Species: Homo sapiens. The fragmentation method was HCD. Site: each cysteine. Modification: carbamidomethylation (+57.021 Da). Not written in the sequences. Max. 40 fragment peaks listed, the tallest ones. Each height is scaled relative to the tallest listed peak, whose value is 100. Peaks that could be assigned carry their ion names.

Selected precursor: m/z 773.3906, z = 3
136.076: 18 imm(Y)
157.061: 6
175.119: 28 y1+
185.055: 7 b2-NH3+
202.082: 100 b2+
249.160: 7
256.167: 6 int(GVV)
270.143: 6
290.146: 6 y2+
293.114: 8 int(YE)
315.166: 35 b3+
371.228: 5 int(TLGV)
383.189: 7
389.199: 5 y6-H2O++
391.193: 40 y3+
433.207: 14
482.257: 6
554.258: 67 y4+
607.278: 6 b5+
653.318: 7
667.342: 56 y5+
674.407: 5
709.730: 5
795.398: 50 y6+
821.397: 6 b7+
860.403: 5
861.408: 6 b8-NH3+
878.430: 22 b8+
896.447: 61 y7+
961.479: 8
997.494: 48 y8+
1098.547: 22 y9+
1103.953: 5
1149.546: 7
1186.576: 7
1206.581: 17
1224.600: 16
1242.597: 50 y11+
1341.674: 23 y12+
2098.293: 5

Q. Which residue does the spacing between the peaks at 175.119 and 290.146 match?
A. Gap of 115.027 observed, consistent with residue mass 115.027 for aspartate (D).

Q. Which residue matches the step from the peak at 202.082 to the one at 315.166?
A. It works out to 113.084, which fits leucine or isoleucine (L/I) (residue mass 113.084).

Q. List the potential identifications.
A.
  SNLYETLGVVGSTTTQLYTDR: very strong, 99%

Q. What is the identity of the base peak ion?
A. mz=202.082; ion=b2+; description=the first 2 residues (SN), charge 1+